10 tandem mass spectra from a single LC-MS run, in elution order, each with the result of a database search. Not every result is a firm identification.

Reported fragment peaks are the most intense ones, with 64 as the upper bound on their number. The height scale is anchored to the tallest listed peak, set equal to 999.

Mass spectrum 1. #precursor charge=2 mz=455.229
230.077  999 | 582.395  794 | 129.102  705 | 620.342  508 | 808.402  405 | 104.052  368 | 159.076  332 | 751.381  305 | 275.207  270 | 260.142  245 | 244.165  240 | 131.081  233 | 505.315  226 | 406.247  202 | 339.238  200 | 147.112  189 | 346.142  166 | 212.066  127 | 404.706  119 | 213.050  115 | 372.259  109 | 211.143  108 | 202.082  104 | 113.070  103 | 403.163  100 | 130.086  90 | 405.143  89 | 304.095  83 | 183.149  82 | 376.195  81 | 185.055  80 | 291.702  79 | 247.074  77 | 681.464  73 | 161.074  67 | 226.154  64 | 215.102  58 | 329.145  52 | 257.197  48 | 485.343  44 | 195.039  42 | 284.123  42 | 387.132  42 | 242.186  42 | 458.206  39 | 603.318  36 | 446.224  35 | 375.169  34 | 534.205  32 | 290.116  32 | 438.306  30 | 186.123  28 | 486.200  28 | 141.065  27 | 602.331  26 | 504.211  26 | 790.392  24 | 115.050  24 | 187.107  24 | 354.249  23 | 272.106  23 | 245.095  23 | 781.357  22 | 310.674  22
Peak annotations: 147.112: y1, 275.207: y2, 406.247: y3, 505.315: y4, 620.342: y5, 310.674: y5++, 751.381: y6, 376.195: y6++, 808.402: y7, 404.706: y7++, 159.076: b2, 290.116: b3, 405.143: b4, 504.211: b5, 129.102: y1-H2O, 130.086: y1-NH3, 257.197: y2-H2O, 602.331: y5-H2O, 603.318: y5-NH3, 790.392: y7-H2O, 141.065: b2-H2O, 272.106: b3-H2O, 387.132: b4-H2O, 486.200: b5-H2O, 131.081: a2, 446.224: precursor-H2O++, 187.107: internal DV-CO, 215.102: internal DV, 247.074: internal MD, 260.142: internal MK, 304.095: internal GMD, 346.142: internal MDV, 403.163: internal GMDV, 104.052: imm. M
Possible peptides:
* TGMDVMKK (confidence 99%)
Protein match: Dipeptidyl-peptidase (Fjoh_0416, A5FMW8)
Apparently also in the isolation window: DNVPLKPK, charge 2, m/z 455.77; its peaks: 230.077: b2, 244.165: y2, 329.145: b3, 372.259: y3, 485.343: y4, 582.395: y5, 681.464: y6

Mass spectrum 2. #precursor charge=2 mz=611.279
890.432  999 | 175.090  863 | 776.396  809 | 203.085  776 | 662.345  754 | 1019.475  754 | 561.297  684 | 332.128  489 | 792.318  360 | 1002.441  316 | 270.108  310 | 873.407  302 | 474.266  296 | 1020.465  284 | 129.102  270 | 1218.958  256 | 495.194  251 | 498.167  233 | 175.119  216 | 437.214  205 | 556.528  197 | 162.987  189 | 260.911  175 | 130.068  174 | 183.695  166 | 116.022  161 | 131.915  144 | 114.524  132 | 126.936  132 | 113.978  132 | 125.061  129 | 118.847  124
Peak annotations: 175.119: y1, 474.266: y4, 561.297: y5, 662.345: y6, 776.396: y7, 890.432: y8, 1019.475: y9, 203.085: b2, 332.128: b3, 873.407: y8-NH3, 1002.441: y9-NH3, 175.090: a2
Possible peptides:
* MAENNTSGEIR (confidence 99%)
Protein match: TPM domain-containing protein (Fjoh_1890, A5FIP5)

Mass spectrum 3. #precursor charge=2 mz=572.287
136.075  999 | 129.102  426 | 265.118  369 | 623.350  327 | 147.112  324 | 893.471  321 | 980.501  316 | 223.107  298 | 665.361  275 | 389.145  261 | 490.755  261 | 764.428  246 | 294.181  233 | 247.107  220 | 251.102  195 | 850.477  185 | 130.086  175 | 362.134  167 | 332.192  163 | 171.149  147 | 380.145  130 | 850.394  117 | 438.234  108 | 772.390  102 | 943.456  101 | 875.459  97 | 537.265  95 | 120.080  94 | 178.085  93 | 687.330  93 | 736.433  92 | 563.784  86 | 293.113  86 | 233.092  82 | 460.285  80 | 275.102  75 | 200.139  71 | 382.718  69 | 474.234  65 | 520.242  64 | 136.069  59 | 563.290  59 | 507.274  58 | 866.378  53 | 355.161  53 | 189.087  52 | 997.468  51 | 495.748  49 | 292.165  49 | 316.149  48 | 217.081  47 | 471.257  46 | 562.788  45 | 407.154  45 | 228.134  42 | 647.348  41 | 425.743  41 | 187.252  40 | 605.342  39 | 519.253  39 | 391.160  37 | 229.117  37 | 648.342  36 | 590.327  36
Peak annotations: 147.112: y1, 294.181: y2, 537.265: y4, 665.361: y5, 764.428: y6, 382.718: y6++, 893.471: y7, 980.501: y8, 490.755: y8++, 251.102: b2, 380.145: b3, 850.394: b7, 997.468: b8, 129.102: y1-H2O, 130.086: y1-NH3, 519.253: y4-H2O, 520.242: y4-NH3, 647.348: y5-H2O, 875.459: y7-H2O, 438.234: y7-H2O++, 233.092: b2-H2O, 362.134: b3-H2O, 223.107: a2, 189.087: internal SE-CO, 217.081: internal SE, 229.117: internal EV, 316.149: internal SEV, 391.160: internal NEF, 471.257: internal EVKN, 120.080: imm. F, 136.075: imm. Y
Possible peptides:
* YSEVKNEFK (confidence 99%)
Protein match: Vitamin K epoxide reductase domain-containing protein (Fjoh_1294, A5FKE9)
Apparently also in the isolation window: EYNIYKGQK, charge 2, m/z 571.79; its peaks: 293.113: b2, 332.192: y3, 407.154: b3, 460.285: y4, 623.350: y5, 736.433: y6, 850.477: y7

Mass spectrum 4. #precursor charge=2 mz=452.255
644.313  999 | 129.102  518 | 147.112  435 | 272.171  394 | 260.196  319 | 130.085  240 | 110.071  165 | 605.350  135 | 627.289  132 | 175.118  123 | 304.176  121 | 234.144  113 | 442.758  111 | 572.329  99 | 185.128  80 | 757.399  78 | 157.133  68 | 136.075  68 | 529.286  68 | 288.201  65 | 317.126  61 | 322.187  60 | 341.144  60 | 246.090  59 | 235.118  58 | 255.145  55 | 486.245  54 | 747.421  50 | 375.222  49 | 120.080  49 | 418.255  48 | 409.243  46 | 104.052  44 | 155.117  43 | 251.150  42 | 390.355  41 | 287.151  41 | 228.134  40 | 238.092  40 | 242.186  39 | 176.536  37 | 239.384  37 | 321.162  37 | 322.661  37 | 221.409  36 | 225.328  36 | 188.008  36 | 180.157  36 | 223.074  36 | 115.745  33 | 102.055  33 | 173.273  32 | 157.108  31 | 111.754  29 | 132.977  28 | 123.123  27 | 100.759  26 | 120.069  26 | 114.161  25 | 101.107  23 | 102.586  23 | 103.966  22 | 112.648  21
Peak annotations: 147.112: y1, 260.196: y2, 375.222: y3, 304.176: b2, 529.286: b4, 644.313: b5, 322.661: b5++, 757.399: b6, 129.102: y1-H2O, 130.085: y1-NH3, 242.186: y2-H2O, 287.151: b2-NH3, 627.289: b5-NH3, 341.144: internal PQD, 101.107: imm. K, 120.080: imm. F
Possible peptides:
* RFPQDLK (confidence 95%)
Protein match: Transporter, hydrophobe/amphiphile efflux-1 (HAE1) family (Fjoh_0907, A5FLI2)

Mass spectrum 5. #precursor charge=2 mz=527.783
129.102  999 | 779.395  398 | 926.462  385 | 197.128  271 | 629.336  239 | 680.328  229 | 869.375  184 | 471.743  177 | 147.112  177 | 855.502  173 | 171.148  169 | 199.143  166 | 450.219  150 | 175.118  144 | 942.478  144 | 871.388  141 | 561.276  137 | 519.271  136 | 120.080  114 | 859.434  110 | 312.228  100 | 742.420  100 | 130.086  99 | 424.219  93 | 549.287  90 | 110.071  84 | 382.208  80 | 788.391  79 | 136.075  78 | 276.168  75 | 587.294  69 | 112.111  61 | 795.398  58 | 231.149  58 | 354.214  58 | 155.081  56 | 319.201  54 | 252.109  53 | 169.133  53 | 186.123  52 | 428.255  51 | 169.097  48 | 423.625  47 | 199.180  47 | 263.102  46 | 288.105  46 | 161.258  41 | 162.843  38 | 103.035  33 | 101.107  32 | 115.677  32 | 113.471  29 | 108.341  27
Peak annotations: 147.112: y1, 450.219: y4, 549.287: y5, 680.328: y6, 779.395: y7, 926.462: y8, 276.168: b2, 129.102: y1-H2O, 130.086: y1-NH3, 101.107: a1, 519.271: precursor-NH3++, 120.080: imm. F
Possible peptides:
* KFVMVSTDK (confidence 99%)
Protein match: Polysaccharide biosynthesis protein CapD (Fjoh_0328, A5FN62)

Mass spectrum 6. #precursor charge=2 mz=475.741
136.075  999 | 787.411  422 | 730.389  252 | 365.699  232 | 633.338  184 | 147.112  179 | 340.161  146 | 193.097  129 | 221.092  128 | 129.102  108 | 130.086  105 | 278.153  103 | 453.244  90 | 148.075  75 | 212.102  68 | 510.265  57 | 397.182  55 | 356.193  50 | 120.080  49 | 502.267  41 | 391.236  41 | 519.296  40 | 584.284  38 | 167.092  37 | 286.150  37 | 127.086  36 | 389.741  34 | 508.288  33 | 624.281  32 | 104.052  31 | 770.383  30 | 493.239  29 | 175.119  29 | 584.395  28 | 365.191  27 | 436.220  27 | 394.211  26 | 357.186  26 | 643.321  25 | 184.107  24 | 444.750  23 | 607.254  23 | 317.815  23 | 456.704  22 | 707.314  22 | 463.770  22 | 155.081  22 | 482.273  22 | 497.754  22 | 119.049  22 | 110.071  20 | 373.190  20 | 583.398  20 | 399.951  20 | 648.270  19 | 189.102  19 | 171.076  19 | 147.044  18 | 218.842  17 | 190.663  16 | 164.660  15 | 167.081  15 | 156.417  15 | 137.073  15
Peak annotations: 147.112: y1, 278.153: y2, 391.236: y3, 519.296: y4, 633.338: y5, 730.389: y6, 365.699: y6++, 787.411: y7, 394.211: y7++, 221.092: b2, 129.102: y1-H2O, 130.086: y1-NH3, 502.267: y4-NH3, 357.186: y6-NH3++, 770.383: y7-NH3, 193.097: a2, 127.086: internal GP-CO, 155.081: internal GP, 184.107: internal PN-CO, 212.102: internal PN, 340.161: internal PNQ, 356.193: internal NQL, 373.190: internal QLM, 397.182: internal GPNQ, 453.244: internal PNQL, 584.284: internal PNQLM, 104.052: imm. M, 136.075: imm. Y
Possible peptides:
* YGPNQLMK (confidence 99%)
Protein match: Carboxypeptidase-like regulatory domain-containing protein (Fjoh_0576, A5FMF7)

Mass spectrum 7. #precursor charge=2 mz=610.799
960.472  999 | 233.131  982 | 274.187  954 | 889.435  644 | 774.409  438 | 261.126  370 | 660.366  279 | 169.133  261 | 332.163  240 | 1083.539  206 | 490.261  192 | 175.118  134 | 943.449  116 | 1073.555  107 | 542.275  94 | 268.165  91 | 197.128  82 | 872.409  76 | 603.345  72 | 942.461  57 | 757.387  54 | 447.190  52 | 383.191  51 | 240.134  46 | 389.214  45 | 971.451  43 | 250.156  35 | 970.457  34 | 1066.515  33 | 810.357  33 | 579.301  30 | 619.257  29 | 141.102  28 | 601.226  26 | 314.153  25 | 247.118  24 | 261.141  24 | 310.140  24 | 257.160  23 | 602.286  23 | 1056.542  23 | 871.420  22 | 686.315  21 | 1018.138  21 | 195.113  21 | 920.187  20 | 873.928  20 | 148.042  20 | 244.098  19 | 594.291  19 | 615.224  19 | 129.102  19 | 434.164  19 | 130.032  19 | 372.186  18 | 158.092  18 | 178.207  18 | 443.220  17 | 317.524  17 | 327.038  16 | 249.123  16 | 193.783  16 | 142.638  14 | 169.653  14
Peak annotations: 175.118: y1, 274.187: y2, 389.214: y3, 490.261: y4, 603.345: y5, 660.366: y6, 774.409: y7, 889.435: y8, 960.472: y9, 1073.555: y10, 261.126: b2, 332.163: b3, 447.190: b4, 158.092: y1-NH3, 257.160: y2-NH3, 372.186: y3-NH3, 757.387: y7-NH3, 871.420: y8-H2O, 872.409: y8-NH3, 942.461: y9-H2O, 943.449: y9-NH3, 197.128: b2-CH4SO, 268.165: b3-CH4SO, 314.153: b3-H2O, 383.191: b4-CH4SO, 601.226: b6-NH3, 233.131: a2, 602.286: precursor-NH3++
Possible peptides:
* M(ox)LADNGITDVR (confidence 99%)
Protein match: Peptidase, membrane zinc metallopeptidase, putative (Fjoh_0558, A5FMH1)

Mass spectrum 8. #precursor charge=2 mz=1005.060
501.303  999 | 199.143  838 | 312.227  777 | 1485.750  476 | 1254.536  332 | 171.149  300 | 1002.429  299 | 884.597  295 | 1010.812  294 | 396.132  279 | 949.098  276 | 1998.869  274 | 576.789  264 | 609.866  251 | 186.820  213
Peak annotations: 501.303: y4, 1485.750: y13, 199.143: b2, 312.227: b3, 171.149: a2
Possible peptides:
* VVILVDDEGNEIVLPKEK (confidence 60%)

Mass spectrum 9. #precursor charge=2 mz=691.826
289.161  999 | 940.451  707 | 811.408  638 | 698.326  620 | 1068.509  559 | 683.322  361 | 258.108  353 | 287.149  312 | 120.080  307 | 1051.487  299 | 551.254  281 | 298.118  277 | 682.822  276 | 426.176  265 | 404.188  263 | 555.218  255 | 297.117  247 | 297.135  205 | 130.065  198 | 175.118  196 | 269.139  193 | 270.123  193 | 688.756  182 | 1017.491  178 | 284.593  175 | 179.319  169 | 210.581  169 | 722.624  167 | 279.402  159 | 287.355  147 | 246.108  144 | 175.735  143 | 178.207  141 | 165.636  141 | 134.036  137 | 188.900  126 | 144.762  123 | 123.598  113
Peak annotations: 175.118: y1, 289.161: y2, 404.188: y3, 551.254: y4, 698.326: y5, 811.408: y6, 940.451: y7, 1068.509: y8, 1051.487: y8-NH3, 297.135: b2-H2O, 298.118: b2-NH3, 426.176: b3-NH3, 555.218: b4-NH3, 287.149: a2, 682.822: precursor-H2O++, 258.108: internal QE, 120.080: imm. F, 683.322: precursor-H2O++ M+1
Possible peptides:
* QWQELFFDNR (confidence 99%)
Protein match: Acetolactate synthase (Fjoh_2862, A5FFY5)

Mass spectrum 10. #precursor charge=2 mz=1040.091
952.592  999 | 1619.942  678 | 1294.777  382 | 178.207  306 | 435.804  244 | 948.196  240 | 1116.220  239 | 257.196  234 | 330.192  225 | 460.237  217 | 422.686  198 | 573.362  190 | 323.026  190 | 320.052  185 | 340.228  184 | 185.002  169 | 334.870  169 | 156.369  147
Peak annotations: 952.592: y9, 1294.777: y12, 1619.942: y15, 460.237: b4
Possible peptides:
* TTKEPIDTQIPLAILVNGR (confidence 60%)

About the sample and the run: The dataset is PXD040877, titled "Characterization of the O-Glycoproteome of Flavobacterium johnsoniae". The specimen is from Flavobacterium johnsoniae UW101. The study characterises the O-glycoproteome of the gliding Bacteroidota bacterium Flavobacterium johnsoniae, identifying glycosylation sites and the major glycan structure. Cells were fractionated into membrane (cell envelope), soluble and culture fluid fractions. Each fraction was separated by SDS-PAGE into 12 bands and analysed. Sample details: strain: UW101; extract: SDS-PAGE gel bands, trypsin digest. Proteolysis: trypsin. The measurements were made on Orbitrap Fusion Lumos.